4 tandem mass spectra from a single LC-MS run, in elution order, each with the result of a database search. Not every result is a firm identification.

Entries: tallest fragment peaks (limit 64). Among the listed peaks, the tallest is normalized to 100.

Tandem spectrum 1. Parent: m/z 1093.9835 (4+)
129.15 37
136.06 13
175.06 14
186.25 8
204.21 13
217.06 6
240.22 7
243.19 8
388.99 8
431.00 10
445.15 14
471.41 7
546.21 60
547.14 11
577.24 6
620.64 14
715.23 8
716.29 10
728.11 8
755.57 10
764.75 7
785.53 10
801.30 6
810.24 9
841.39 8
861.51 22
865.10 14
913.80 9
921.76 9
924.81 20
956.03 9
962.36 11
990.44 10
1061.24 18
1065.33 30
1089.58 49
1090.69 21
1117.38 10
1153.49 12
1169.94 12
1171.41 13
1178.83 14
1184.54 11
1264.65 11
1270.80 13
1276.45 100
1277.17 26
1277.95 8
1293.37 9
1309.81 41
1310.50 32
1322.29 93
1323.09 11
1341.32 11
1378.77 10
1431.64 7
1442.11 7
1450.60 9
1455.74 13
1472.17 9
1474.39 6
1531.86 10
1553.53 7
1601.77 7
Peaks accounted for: imm. Y at 136.06, y1 at 175.06, b5 at 445.15, b6 at 546.21, b6 iso1 at 547.14, y9²⁺ at 577.24, y11²⁺ at 716.29, b15²⁺ at 801.30, y7 at 861.51, b17²⁺ at 913.80, b10 at 962.36, y8 at 990.44, prec-H2O⁴⁺ at 1089.58, y9 at 1153.49, b23-NH3²⁺ or b23-H2O²⁺ at 1169.94, b32³⁺ at 1171.41, b23²⁺ at 1178.83, y22-H2O²⁺ at 1264.65, y33³⁺ at 1276.45, y34³⁺ at 1309.81, b13 at 1310.50, y23²⁺ at 1322.29, y11 at 1431.64, y25²⁺ at 1450.60, y26²⁺ at 1531.86
Matches:
- DSGGKTPGDFNYAYQKPENAAGSPDEEDYDYESQEKTIR picked at isotope +1 (0.85)
- something else (0.15)
Elemental formula: C187H271N49O73; Calculated monoisotopic mass: 4370.9000 Da; Protein: Microtubule-associated protein 1B (Map1b, P14873); Position in protein: 1855-1893

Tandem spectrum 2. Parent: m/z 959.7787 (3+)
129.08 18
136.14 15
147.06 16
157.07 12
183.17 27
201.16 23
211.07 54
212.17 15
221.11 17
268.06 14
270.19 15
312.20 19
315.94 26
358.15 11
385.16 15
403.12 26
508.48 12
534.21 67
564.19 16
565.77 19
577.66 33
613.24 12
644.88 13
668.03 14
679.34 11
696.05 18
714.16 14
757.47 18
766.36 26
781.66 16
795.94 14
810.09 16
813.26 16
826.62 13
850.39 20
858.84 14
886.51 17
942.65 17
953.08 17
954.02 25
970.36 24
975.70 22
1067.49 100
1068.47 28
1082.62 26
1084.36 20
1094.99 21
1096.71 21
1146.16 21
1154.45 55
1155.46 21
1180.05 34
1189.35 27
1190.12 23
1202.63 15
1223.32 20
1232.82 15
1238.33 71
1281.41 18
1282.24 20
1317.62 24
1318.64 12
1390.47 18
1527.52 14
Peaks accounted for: y1-H2O at 129.08, imm. Y at 136.14, y1 at 147.06, y2-NH3 at 201.16, b3 at 315.94, b4-H2O at 385.16, b4 at 403.12, y11²⁺ at 534.21, y6 at 564.19, y12²⁺ at 577.66, b6 at 613.24, y7 at 679.34, b7 at 714.16, y8 at 766.36, prec-H2O³⁺ at 954.02, y10 at 970.36, y11 at 1067.49, y11 iso1 at 1068.47, y20²⁺ at 1082.62, b10 at 1096.71, y12 at 1154.45, y12 iso1 at 1155.46, y23-H3PO4²⁺ or y22²⁺ at 1189.35, b23-H3PO4²⁺ at 1202.63, y24-H3PO4²⁺ at 1232.82, y23²⁺ at 1238.33, y24²⁺ or b25-H3PO4²⁺ at 1281.41, y13 at 1317.62, y13 iso1 at 1318.64, y15 at 1527.52
Matches:
- SDISPLTPRESS(+79.97)PLYSPGFSDSTSAAK (0.70)
- SDISPLTPRES(+79.97)SPLYSPGFSDSTSAAK (0.15)
- SDISPLT(+79.97)PRESSPLYSPGFSDSTSAAK (0.10)
Positional isomers that this scan does not fully resolve.
Protein: Microtubule-associated protein 1B (Map1b, P14873); Position in protein: 1778-1804

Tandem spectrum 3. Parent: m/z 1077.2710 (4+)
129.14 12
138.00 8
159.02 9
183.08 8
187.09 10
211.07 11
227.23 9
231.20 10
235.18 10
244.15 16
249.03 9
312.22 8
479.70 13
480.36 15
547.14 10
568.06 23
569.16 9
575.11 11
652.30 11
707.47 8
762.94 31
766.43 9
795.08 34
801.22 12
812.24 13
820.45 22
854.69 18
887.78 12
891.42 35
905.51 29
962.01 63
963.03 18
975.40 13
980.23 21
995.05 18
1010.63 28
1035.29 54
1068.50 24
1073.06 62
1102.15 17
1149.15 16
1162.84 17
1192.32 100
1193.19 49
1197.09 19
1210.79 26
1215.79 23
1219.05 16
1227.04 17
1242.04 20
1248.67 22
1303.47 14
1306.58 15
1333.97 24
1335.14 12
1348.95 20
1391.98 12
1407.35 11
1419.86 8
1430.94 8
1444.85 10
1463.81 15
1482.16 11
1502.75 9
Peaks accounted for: y1-H2O at 129.14, y2-NH3 at 227.23, y2 at 244.15, b5 at 575.11, y12²⁺ at 652.30, b13²⁺ or y20³⁺ at 762.94, y21³⁺ at 795.08, b14²⁺ at 820.45, b22³⁺ at 854.69, b16²⁺ at 905.51, b17²⁺ at 962.01, b18²⁺ at 1010.63, b27³⁺ at 1035.29, y29³⁺ at 1068.50, y21²⁺ at 1192.32, b21-H2O²⁺ at 1215.79, y22²⁺ at 1248.67, y12 at 1303.47, y34³⁺ at 1306.58, y24²⁺ at 1333.97
Matches:
- ASDDWWEGRHNGIDGLIPHQYIVVQDTEDGVVERSSPK picked at isotope +1 (0.90)
Elemental formula: C188H282N54O63; Calculated monoisotopic mass: 4304.0523 Da; Protein: SLIT-ROBO Rho GTPase-activating protein 2 (Srgap2, Q91Z67); Position in protein: 761-798

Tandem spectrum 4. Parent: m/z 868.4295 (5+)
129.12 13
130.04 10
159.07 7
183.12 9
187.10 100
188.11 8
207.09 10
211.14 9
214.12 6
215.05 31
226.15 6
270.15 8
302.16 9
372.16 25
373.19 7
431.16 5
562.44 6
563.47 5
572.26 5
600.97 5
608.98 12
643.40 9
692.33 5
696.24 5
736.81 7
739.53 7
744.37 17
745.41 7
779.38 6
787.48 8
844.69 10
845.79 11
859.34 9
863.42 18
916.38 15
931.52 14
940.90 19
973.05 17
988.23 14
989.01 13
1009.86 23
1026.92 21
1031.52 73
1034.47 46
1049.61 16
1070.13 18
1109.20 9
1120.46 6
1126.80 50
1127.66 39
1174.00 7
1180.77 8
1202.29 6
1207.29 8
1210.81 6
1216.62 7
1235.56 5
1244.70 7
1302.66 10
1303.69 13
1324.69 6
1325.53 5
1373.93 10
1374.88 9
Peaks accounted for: y1-H2O at 129.12, a2 at 187.10, b2 at 215.05, b3 at 302.16, y3 at 372.16, y3 iso1 at 373.19, b4-H2O at 431.16, y5 at 572.26, y6 at 643.40, y7 at 744.37, y7 iso1 at 745.41, b8-NH3 at 863.42, y29³⁺ at 1034.47, b31³⁺ at 1126.80, y21²⁺ at 1174.00, b11 at 1235.56, y12 at 1303.69, y24²⁺ at 1324.69, y25²⁺ at 1373.93
Matches:
- TLSFDTSKLNQPGSIVDEGEHSFGRQSDPFTN(+0.98)VTASLPQK picked at isotope +2 (0.55)
- TLSFDTSKLNQPGSIVDEGEHSFGRQSDPFTNVTASLPQK picked at isotope +3 (0.25)
- TLSFDTSKLNQPGSIVDEGEHSFGRQ(+0.98)SDPFTNVTASLPQK picked at isotope +2 (0.05)
- something else (0.15)
The extra dalton could be deamidation or an isotope peak.
Protein: Rab11 family-interacting protein 2 (Rab11fip2, G3XA57); Position in protein: 275-314

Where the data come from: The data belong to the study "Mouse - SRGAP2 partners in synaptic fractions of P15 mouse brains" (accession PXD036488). The biological source of the sample is Mus musculus. Sample conditions: strain: Swiss; material: brain synaptic membrane fraction; time: postnatal day 15; extract: co-immunoprecipitation, on-bead tryptic digest. Proteins were subjected to digestion with trypsin. Setup: Orbitrap Fusion, HCD. Expect fragment mass errors of up to 0.5 m/z.